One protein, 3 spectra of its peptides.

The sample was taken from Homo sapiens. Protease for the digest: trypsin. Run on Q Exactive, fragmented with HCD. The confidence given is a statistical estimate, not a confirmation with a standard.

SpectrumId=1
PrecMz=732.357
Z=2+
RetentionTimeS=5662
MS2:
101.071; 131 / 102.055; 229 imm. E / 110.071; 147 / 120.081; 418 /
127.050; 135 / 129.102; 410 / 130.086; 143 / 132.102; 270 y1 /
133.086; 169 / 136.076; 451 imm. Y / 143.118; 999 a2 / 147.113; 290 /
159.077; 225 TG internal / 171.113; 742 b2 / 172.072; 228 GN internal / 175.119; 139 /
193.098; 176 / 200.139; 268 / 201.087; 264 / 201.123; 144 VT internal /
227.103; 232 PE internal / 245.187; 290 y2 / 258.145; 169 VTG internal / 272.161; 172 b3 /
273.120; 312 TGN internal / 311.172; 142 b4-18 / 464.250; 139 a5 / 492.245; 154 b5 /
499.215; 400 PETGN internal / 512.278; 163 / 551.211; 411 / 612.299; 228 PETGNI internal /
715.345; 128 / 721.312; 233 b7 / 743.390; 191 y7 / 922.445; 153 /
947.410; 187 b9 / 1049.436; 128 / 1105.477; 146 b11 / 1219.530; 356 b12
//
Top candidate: AVTGYNDPETGNII 0.99

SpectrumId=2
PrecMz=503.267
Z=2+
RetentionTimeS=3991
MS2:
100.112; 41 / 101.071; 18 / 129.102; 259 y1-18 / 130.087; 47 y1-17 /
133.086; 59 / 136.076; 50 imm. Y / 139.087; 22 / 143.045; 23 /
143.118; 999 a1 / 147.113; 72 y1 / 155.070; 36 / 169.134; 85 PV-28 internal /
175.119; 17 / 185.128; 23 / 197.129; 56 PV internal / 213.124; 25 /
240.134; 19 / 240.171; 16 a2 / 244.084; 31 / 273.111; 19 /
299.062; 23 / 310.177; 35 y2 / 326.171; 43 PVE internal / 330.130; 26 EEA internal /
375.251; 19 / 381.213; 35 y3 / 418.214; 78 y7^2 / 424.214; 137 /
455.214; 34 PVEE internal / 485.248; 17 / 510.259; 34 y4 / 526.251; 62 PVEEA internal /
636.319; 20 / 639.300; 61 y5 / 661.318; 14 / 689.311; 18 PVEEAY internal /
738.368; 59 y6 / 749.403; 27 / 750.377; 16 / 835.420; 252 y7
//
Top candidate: (cam)-LPVEEAYK 0.90

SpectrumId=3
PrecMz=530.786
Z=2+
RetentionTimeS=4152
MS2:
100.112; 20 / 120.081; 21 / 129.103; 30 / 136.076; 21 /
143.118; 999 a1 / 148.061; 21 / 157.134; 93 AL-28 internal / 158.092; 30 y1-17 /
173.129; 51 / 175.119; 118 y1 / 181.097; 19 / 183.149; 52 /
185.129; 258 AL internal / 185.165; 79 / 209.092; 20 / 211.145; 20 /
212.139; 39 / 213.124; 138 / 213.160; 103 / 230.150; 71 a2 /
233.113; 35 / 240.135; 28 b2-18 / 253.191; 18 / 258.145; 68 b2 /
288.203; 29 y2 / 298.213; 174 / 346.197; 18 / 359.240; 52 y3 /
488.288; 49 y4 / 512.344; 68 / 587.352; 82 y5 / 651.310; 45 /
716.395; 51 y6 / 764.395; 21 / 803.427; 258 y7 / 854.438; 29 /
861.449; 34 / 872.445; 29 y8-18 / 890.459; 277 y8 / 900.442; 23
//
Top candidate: (cam)-LSSEVEALR 0.85; alternatively none of these 0.15

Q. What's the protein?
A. Desmoplakin (DSP, P15924).